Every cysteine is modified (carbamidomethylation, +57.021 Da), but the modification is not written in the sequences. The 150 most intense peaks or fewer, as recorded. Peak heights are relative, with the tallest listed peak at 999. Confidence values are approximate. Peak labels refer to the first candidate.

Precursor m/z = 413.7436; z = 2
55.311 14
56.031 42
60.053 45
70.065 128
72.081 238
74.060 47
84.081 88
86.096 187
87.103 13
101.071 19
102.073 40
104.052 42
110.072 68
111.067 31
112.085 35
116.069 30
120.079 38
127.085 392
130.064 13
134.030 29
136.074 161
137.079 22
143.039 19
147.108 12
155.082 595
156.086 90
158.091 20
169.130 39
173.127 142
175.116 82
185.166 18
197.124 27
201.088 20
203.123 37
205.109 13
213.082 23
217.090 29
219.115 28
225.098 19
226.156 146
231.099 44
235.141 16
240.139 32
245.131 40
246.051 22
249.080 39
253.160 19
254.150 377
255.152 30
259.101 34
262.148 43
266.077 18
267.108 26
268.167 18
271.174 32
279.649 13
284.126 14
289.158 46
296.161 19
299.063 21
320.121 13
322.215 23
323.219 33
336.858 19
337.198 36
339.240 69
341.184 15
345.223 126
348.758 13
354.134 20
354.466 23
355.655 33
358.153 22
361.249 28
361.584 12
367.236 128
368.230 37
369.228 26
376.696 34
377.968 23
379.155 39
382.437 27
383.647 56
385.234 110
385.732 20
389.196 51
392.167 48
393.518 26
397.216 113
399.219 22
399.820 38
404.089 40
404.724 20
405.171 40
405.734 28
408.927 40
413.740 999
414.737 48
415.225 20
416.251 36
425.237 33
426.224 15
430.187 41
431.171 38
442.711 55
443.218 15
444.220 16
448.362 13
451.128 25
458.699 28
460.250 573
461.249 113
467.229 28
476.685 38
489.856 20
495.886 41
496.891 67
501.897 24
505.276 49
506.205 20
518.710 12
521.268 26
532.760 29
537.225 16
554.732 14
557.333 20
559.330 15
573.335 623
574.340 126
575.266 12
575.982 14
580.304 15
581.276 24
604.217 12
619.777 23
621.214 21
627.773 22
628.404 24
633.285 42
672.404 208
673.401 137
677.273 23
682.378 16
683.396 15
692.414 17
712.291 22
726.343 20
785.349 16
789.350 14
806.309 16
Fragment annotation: y1 at 175.116 | y3 at 345.223 | y4 at 460.250 | y5 at 573.335 | y6 at 672.404 | y7^2 at 385.234 | b2 at 155.082 | b3 at 254.150 | b4 at 367.236 | y1-NH3 at 158.091 | y2-NH3 at 271.174 | b6-H2O at 521.268 | a2 at 127.085 | a3 at 226.156 | a4 at 339.240 | p^2 at 413.740 | int(PVLN[Deamidated]) at 425.237 | imm. P at 70.065 | imm. V at 72.081 | imm. L/I at 86.096 | b2 M+1 at 156.086 | b3 M+1 at 255.152 | y7^2 M+1 at 385.732 | y4 M+1 at 461.249 | y5 M+1 at 574.340
Leading candidate: GPVLN[Deamidated]GLR [firm, 99%]
Elemental formula: C36H63N11O11
Precursor mass error: +2.2 ppm
Order not shown by the fragments: G6-L7

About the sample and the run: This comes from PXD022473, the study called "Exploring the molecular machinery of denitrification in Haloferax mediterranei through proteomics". The specimen is from Haloferax mediterranei ATCC 33500. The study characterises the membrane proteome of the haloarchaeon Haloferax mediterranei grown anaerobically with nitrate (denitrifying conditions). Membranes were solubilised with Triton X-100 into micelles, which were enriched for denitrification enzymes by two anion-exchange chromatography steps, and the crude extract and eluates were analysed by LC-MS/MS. Sample conditions: strain: R-4 (ATCC 33500); material: membrane fraction (detergent micelles); genotype: wild type; treatment: anaerobic with 50 mM nitrate (denitrifying); time: 6 days anaerobic incubation; medium: 20% salt water with 0.5% yeast extract; extract: Triton X-100 solubilised membrane proteins; method: reversed-phase peptide LC, positive ESI QTOF, Auto MS/MS. Proteolytic enzyme: trypsin. The peptide ions were fragmented by CID.